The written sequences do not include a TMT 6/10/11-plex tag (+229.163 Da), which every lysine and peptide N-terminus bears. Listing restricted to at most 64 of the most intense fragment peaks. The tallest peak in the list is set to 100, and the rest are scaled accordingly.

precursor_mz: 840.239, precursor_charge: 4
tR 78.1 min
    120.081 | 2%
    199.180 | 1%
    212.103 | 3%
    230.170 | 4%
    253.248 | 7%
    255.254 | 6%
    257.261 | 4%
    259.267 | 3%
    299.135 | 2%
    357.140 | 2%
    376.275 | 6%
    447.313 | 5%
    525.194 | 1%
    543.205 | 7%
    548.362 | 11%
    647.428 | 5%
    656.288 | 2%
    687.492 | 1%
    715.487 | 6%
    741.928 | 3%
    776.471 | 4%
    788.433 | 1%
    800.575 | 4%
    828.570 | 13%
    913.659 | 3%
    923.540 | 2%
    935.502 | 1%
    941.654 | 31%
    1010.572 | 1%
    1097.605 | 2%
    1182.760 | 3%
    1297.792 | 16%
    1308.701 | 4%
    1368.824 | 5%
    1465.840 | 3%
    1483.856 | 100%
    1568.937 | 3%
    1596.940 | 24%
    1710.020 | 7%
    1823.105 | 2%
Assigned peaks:
376.275: y1 +K
447.313: y2 +A
548.362: y3 +T
647.428: y4 +V
776.471: y5 +E
923.540: y6 +F
1010.572: y7 +S
1097.605: y8 +S
1308.701: y10 +PN
715.487: b3 +KGA
828.570: b4 +I
941.654: b5 +L
1182.760: b8 +PGS
1297.792: b9 +D
1368.824: b10 +A
1483.856: b11 +D
1596.940: b12 +I
1710.020: b13 +I
1823.105: b14 +I
1465.840: b11-18
687.492: a3
800.575: a4
913.659: a5
1568.937: a12
212.103: int. NP
299.135: int. PNS
357.140: int. PGSD
543.205: int. PGSDAD
120.081: immonium F
230.170: whole tag
Suggested sequence: KGAILPGSDADIIILNPNSSFEVTAK
Assignment confidence: firm
Formula: C143[13C]12H256N33[15N]3O45; Explained intensity: 90%; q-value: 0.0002

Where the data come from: Sample organism: Lathyrus oleraceus subsp. oleraceus. The sample: material: seed protein isolate. The enzyme used for digestion was trypsin. Instrument: Q Exactive.